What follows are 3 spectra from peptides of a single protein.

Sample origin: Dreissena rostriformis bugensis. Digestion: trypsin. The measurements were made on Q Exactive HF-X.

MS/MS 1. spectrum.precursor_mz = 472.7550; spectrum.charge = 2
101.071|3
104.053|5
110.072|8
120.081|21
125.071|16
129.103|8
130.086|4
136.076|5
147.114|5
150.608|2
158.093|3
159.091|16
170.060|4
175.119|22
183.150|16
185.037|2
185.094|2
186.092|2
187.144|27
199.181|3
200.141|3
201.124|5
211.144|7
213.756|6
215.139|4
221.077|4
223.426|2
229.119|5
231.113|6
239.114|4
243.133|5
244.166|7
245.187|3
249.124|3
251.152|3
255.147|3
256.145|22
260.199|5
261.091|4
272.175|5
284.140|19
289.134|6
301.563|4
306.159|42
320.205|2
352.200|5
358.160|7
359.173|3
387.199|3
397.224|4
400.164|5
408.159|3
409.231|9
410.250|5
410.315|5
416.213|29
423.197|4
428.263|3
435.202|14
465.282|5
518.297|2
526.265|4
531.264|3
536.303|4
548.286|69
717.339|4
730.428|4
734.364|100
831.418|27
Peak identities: immonium M at 104.053; y1-NH3+ at 158.093; immonium W at 159.091; y1+ at 175.119; a2+ at 183.150; b2+ at 211.144; LE-CO internal at 215.139; LE internal at 243.133; PW-CO internal at 256.145; EM internal at 261.091; PW internal at 284.140; y2-NH3+ at 289.134; y2+ at 306.159; y5-NH3++ at 359.173; b3+ at 397.224; y6++ at 416.213; y3+ at 435.202; PWLE internal at 526.265; y4-NH3+ at 531.264; y4+ at 548.286; y5-NH3+ at 717.339; y5+ at 734.364; y6+ at 831.418
Suggested sequence: LPWLEMR
ID confidence: 99%

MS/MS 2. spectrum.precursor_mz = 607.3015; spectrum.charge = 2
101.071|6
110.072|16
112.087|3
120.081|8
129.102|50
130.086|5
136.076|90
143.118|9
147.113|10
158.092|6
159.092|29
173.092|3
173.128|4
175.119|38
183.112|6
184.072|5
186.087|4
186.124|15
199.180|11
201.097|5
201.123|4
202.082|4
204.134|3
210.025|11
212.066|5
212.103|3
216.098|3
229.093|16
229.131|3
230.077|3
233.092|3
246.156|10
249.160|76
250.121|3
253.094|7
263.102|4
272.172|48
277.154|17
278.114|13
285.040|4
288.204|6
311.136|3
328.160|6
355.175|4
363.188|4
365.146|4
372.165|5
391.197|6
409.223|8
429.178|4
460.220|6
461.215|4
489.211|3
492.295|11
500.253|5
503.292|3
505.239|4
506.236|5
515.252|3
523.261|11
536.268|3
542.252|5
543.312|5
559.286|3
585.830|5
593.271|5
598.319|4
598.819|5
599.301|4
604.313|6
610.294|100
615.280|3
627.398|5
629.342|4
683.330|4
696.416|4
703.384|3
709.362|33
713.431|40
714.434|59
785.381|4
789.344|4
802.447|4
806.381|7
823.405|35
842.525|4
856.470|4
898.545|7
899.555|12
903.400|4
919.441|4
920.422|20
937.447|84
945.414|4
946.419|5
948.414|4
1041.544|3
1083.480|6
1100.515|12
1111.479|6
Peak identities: immonium R-NH3 at 112.087; immonium Y at 136.076; y1-NH3+ at 158.092; y1+ at 175.119; SN-H2O internal at 184.072; NN-CO internal at 201.097; SN internal at 202.082; NN internal at 229.093; y2-NH3+ at 229.131; y2+ at 246.156; a2+ at 249.160; YN-CO internal at 250.121; b2+ at 277.154; YN internal at 278.114; NNV internal at 328.160; SNY internal at 365.146; b3+ at 391.197; y3+ at 409.223; y8-H2O++ at 460.220; b4+ at 505.239; y4-NH3+ at 506.236; y4+ at 523.261; y5-NH3+ at 593.271; b5+ at 604.313; y5+ at 610.294; y6+ at 709.362; y7-NH3+ at 806.381; y7+ at 823.405; y8-H2O+ at 919.441; y8-NH3+ at 920.422; y8+ at 937.447; y9-NH3+ at 1083.480; y9+ at 1100.515
Suggested sequence: LYNNVSNYAR
ID confidence: 99%

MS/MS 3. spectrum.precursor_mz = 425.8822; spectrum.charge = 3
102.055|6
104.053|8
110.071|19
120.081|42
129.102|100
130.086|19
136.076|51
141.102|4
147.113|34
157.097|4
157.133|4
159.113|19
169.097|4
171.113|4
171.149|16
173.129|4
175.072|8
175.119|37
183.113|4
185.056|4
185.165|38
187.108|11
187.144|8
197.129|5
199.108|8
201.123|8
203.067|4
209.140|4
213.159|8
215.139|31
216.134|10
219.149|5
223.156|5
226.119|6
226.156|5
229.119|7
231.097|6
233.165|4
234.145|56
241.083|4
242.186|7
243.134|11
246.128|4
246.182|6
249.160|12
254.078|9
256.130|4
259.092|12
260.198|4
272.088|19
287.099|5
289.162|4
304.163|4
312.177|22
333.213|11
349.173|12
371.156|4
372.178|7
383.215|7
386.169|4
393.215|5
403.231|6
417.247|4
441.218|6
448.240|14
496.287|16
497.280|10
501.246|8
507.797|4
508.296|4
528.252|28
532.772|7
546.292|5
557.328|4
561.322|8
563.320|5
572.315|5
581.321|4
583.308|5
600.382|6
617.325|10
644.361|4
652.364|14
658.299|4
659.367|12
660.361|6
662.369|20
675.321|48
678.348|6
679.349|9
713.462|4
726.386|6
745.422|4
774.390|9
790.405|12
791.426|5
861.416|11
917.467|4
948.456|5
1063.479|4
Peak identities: immonium E at 102.055; immonium H at 110.071; immonium F at 120.081; y1+ at 175.119; a2+ at 185.165; b2+ at 213.159; y2+ at 312.177; y3+ at 441.218; y4+ at 528.252; b6-H2O+ at 583.308; y5-NH3+ at 658.299; y5+ at 675.321; y6+ at 774.390; y7+ at 861.416; y8+ at 948.456; y9+ at 1063.479
Suggested sequence: VLDSSVFSEHR
ID confidence: 99%

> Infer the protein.
Clathrin heavy chain (DPMN_010657, A0A9D4N2J7, Dreissena polymorpha).

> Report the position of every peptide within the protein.
LPWLEMR (161-167), VLDSSVFSEHR (314-324), LYNNVSNYAR (519-528).

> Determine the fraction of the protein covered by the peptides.
Together they cover 28 out of 974 residues (3%).